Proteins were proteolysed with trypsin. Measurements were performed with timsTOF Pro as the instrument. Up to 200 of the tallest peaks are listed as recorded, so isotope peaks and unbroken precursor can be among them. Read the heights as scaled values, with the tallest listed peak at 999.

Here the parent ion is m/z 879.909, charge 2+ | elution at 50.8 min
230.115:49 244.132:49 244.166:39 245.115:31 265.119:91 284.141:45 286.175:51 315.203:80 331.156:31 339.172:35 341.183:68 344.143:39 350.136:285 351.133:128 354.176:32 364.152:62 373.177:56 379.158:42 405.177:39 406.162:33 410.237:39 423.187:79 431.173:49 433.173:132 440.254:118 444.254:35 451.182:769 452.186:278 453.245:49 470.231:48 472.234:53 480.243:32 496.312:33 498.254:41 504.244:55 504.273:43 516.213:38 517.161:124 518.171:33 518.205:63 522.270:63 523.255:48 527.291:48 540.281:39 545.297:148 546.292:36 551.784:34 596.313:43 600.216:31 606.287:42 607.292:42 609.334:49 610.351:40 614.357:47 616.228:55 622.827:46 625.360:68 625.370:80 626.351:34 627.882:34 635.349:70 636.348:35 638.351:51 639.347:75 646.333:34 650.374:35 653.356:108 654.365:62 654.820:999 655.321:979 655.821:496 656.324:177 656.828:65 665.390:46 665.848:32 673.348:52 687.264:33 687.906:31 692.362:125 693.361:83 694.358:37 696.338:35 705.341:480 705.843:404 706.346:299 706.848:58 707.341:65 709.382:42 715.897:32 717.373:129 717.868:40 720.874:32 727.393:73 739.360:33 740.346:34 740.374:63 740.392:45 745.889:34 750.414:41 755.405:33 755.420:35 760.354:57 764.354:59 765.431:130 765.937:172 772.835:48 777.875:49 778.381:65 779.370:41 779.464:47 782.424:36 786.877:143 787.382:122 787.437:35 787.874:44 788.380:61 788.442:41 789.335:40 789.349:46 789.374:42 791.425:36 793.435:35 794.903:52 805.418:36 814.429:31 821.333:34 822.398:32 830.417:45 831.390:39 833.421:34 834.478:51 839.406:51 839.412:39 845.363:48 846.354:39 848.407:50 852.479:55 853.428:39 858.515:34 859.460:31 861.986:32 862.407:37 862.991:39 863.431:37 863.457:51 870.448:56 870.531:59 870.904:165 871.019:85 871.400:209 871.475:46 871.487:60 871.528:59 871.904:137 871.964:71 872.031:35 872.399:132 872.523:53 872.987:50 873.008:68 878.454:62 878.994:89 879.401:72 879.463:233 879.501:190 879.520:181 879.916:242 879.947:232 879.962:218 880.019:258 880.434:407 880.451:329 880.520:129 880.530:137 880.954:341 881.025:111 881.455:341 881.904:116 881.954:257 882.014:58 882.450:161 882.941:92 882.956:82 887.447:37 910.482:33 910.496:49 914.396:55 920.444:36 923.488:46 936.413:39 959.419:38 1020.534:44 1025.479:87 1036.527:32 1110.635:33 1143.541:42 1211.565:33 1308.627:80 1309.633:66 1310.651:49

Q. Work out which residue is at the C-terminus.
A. K (lysine).

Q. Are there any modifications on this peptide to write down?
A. Yes. Reportable: oxidation on M7.

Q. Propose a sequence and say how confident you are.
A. DAYTPWM[Oxidation]SVFTEAPK, 99%

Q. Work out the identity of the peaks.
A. 244.166 (y2), 265.119 (YT internal), 284.141 (PW internal), 315.203 (y3), 350.136 (b3), 423.187 (a4), 431.173 (PWM[Oxidation] internal), 433.173 (b4-18), 451.182 (b4), 452.186 (b4 isotope), 504.244 (y9-18^2), 518.205 (PWM[Oxidation]S internal), 545.297 (y5), 606.287 (y10^2), 654.820 (y11^2), 655.321 (y11^2 isotope), 655.821 (y11^2 2nd isotope), 656.324 (y11^2 3rd isotope), 673.348 (y12-64^2), 692.362 (y6), 693.361 (y6 isotope), 696.338 (y12-18^2), 705.341 (y12^2), 705.843 (y12^2 isotope), 706.346 (y12^2 2nd isotope), 706.848 (y12^2 3rd isotope), 777.875 (y13-18^2), 778.381 (y13-18^2 isotope), 786.877 (y13^2), 787.382 (y13^2 isotope), 791.425 (y7), 822.398 (y14^2), 870.904 (p-18^2), 871.400 (p-17^2), 1211.565 (y10), 1308.627 (y11), 1309.633 (y11 isotope)

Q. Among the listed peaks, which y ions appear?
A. y2, y3, y5, y6, y7, y10, y11, y12, y13 and y14.

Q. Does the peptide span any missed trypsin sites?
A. Zero missed sites.

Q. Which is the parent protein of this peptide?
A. Uncharacterized protein (FSA04_00395, A0A5C6LIX9), residues 58 to 72; the same sequence is also encoded elsewhere (other genes: 3).

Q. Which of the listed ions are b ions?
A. b3 and b4.